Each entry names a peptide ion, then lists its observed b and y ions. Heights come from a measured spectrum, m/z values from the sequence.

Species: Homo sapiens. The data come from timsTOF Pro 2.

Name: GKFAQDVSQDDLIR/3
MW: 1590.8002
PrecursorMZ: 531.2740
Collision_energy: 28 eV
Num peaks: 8
404.229 49 b4
516.314 33 y4
532.288 11 b5
631.341 100 y5
647.315 29 b6
709.352 26 b13++
759.400 34 y6
846.432 11 y7

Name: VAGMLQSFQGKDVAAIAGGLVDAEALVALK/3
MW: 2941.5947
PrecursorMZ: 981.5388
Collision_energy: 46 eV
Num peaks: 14
331.234 71 y3
543.386 100 y5
600.317 85 b6
614.424 63 y6
631.814 32 b12++
716.866 49 b14++
808.927 85 b16++
929.530 63 y9
1028.599 15 y10
1147.593 34 b11
1198.704 17 y12
1255.726 65 y13
1262.620 35 b12
1439.847 18 y15

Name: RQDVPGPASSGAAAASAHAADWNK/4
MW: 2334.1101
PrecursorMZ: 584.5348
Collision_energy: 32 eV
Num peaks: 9
400.194 53 b3
421.201 21 y7++
526.760 100 b11++
535.754 38 y10++
633.299 61 y5
642.310 25 y13++
704.336 65 y6
870.408 48 y19++
912.432 46 y8

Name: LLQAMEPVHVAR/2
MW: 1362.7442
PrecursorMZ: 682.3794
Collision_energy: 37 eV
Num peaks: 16
227.175 27 b2
246.156 27 y2
345.224 33 y3
355.234 40 b3
426.271 41 b4
482.283 46 y4
557.312 4 b5
581.352 22 y5
678.405 100 y6
686.354 4 b6
807.447 61 y7
938.488 49 y8
1009.525 17 y9
1019.534 4 b9
1137.583 23 y10
1250.667 8 y11